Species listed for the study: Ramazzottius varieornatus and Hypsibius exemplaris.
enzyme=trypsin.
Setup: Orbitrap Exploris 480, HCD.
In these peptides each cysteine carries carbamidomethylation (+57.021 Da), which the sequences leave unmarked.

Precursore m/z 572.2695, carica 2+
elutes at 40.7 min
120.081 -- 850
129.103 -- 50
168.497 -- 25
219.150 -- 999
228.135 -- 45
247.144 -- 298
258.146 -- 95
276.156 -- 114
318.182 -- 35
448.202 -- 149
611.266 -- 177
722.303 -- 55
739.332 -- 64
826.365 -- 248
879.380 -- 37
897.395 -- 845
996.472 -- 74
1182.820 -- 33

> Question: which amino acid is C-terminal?
K = lysine.

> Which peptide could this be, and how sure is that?
FVASQYGDEK
Probability: 99%
Close rivals: -

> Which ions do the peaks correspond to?
276.156: y2; 448.202: y4; 611.266: y5; 739.332: y6; 826.365: y7; 897.395: y8; 996.472: y9; 247.144: b2; 318.182: b3; 129.103: y1-H2O; 258.146: y2-H2O; 722.303: y6-NH3; 879.380: y8-H2O; 219.150: a2; 120.081: imm(F)

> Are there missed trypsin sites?
No site was missed.